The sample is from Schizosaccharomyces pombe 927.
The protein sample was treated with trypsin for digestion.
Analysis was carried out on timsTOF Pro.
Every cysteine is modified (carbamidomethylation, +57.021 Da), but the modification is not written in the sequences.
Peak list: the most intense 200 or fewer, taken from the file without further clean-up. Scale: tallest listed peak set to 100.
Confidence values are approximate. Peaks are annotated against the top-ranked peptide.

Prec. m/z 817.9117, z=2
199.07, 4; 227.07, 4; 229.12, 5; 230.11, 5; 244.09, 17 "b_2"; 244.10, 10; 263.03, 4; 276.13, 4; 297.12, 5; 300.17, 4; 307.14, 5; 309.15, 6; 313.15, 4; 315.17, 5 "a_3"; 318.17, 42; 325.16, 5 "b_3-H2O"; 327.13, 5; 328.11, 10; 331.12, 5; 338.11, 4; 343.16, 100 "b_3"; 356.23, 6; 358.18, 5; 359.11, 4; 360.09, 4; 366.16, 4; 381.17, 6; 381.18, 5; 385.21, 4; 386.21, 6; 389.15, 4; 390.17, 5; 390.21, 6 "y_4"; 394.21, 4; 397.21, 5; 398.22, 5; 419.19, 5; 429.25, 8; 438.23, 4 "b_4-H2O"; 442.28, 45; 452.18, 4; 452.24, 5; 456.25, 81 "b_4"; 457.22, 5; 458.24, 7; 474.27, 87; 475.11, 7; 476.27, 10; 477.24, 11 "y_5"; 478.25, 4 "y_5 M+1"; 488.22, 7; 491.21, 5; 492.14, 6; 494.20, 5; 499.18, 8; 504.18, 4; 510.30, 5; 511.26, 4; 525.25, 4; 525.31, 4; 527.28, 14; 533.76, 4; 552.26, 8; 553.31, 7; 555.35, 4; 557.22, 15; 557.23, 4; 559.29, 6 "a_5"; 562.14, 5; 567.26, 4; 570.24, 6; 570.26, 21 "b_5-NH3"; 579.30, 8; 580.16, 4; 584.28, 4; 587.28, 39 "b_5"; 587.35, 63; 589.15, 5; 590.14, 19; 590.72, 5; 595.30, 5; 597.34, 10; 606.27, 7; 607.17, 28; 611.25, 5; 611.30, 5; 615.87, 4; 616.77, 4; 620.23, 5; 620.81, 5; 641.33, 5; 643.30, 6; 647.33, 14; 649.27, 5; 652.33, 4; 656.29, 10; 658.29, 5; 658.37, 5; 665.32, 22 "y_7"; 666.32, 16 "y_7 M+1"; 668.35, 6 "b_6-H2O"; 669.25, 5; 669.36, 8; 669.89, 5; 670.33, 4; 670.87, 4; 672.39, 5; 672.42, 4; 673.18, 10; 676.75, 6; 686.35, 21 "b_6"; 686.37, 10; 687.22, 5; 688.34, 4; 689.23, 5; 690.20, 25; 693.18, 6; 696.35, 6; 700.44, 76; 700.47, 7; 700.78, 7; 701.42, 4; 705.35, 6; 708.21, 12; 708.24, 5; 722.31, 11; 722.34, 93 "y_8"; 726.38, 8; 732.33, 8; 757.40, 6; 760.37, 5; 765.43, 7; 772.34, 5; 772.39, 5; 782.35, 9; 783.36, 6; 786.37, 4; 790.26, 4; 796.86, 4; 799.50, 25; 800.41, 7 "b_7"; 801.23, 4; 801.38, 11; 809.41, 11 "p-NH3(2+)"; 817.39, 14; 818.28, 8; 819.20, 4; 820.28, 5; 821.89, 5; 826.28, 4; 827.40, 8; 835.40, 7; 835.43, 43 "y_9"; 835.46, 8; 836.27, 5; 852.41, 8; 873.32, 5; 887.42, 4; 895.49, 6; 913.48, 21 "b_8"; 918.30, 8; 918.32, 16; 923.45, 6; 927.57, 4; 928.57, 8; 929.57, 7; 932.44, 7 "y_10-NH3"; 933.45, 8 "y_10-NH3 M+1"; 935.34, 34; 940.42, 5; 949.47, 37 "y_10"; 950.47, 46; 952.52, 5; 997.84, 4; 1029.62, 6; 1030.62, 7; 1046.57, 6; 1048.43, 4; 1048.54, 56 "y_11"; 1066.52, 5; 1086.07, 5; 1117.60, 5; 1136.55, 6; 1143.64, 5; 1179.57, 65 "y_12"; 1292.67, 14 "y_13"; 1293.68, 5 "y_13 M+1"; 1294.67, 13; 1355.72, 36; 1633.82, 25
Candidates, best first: {"NEVLMVNIGSTSTGGR": "confident"}
PTMs: none
Molecular formula: C66H115N21O25S
Theoretical neutral mass: 1633.8094 Da
Mass error: -0.3 ppm
Explained intensity: 33%
Bonds covered: 10 of 15
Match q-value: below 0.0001
Neutral mass: 1633.809 Da
Stretches of unproven order: N1-E2, S10-T11, T13-R16
Apparently also in the isolation window: GVTQYYAFVDESQK/2 at m/z 817.89, with y_5 606.27, y_6 705.35, b_7 783.36, y_7 852.41, y_8 923.45